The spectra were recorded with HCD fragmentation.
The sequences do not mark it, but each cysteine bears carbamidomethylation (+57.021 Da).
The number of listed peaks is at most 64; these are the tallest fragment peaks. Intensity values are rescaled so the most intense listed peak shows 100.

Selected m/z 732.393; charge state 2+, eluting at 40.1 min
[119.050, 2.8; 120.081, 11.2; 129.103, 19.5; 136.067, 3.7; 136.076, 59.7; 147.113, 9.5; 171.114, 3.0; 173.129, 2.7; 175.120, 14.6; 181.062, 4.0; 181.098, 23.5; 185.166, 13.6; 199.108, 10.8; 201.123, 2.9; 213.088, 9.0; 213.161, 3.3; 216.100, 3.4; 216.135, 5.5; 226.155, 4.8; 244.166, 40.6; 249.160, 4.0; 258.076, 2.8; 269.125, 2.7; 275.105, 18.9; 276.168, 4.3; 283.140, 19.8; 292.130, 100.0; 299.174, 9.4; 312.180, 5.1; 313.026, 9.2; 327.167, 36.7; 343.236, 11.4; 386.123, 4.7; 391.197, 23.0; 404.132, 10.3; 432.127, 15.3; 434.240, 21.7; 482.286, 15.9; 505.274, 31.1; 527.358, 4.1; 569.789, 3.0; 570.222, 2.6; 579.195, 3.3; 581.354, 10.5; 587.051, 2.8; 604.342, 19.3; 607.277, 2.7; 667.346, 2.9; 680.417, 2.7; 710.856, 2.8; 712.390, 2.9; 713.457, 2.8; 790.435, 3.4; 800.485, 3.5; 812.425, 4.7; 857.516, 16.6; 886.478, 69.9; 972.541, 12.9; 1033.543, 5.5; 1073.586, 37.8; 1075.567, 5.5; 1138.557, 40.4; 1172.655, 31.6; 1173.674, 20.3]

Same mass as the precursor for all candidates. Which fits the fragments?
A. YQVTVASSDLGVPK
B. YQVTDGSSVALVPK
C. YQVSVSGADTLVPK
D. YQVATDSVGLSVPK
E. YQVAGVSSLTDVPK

B, peptide YQVTDGSSVALVPK. Matching the b and y ions to the spectrum gives 8 for A, 13 for B, 7 for C, 7 for D and 7 for E.

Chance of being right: 0.99
Assignments:
y_1-H2O: 129.10
imm Y: 136.08
y_1: 147.11
internal-VA: 171.11
internal-VT-CO: 173.13
internal-LV-CO: 185.17
internal-VT: 201.12
internal-LV: 213.16
y_2-H2O: 226.16
y_2: 244.17
b_2-NH3: 275.11
b_2: 292.13
y_3: 343.24
b_3: 391.20
y_5: 527.36
b_5: 607.28
y_7: 713.46
y_8: 800.49
y_9: 857.52
y_10: 972.54
y_11: 1073.59
y_12: 1172.66